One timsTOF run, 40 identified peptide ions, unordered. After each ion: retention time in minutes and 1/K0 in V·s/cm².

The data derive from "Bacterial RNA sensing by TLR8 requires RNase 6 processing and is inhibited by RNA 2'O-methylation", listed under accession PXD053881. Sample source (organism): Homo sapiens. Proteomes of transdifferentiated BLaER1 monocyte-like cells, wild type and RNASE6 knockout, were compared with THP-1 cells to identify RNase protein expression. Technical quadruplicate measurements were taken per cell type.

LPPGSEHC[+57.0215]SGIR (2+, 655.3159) RT 8.9 min; 1/K0 = 0.933
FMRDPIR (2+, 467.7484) RT 16.2 min; 1/K0 = 0.789
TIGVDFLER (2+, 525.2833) RT 64.5 min; 1/K0 = 0.843
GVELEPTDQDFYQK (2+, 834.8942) RT 51.8 min; 1/K0 = 1.047
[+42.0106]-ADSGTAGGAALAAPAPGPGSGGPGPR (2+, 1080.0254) RT 50.5 min; 1/K0 = 1.303
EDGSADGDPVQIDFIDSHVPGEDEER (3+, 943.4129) RT 72.0 min; 1/K0 = 0.970
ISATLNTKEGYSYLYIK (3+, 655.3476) RT 59.8 min; 1/K0 = 0.896
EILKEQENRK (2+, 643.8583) RT 4.4 min; 1/K0 = 0.915
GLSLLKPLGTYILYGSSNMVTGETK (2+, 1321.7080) RT 86.4 min; 1/K0 = 1.408
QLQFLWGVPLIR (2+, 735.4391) RT 89.7 min; 1/K0 = 1.000
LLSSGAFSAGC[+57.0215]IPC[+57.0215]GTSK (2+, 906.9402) RT 56.4 min; 1/K0 = 1.095
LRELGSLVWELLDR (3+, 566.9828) RT 88.3 min; 1/K0 = 0.801
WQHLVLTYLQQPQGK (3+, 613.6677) RT 63.9 min; 1/K0 = 0.833
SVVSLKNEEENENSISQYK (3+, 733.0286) RT 38.5 min; 1/K0 = 0.865
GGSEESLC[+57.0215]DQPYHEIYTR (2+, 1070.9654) RT 41.2 min; 1/K0 = 1.193
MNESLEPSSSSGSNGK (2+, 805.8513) RT 13.4 min; 1/K0 = 0.987
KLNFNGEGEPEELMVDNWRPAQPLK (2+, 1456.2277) RT 71.1 min; 1/K0 = 1.398
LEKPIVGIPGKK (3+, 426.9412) RT 21.8 min; 1/K0 = 0.753
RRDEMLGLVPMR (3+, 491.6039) RT 45.1 min; 1/K0 = 0.804
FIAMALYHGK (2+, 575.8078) RT 43.4 min; 1/K0 = 0.919
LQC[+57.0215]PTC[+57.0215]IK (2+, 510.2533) RT 17.2 min; 1/K0 = 0.837
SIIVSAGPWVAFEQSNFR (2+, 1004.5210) RT 86.3 min; 1/K0 = 1.151
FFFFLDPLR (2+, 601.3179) RT 91.5 min; 1/K0 = 0.915
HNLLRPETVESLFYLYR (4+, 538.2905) RT 81.0 min; 1/K0 = 0.852
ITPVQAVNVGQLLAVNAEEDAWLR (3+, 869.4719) RT 92.0 min; 1/K0 = 1.076
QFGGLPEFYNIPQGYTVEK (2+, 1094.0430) RT 81.4 min; 1/K0 = 1.215
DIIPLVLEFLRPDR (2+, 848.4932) RT 95.0 min; 1/K0 = 1.120
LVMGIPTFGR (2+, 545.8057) RT 71.3 min; 1/K0 = 0.867
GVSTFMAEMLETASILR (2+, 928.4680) RT 94.9 min; 1/K0 = 1.153
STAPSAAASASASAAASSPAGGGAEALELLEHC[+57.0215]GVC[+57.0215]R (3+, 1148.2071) RT 75.7 min; 1/K0 = 1.067
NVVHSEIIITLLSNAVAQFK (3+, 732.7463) RT 94.1 min; 1/K0 = 0.912
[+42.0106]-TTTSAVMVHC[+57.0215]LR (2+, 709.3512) RT 33.8 min; 1/K0 = 1.018
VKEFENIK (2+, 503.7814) RT 40.8 min; 1/K0 = 0.833
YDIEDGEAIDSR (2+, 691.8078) RT 37.1 min; 1/K0 = 0.970
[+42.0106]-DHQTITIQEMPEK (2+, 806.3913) RT 39.1 min; 1/K0 = 1.029
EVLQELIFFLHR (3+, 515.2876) RT 89.2 min; 1/K0 = 0.813
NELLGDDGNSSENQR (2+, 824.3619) RT 18.4 min; 1/K0 = 1.008
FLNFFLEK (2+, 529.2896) RT 79.3 min; 1/K0 = 0.844
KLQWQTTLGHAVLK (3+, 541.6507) RT 47.1 min; 1/K0 = 0.828
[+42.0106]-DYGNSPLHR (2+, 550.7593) RT 19.4 min; 1/K0 = 0.854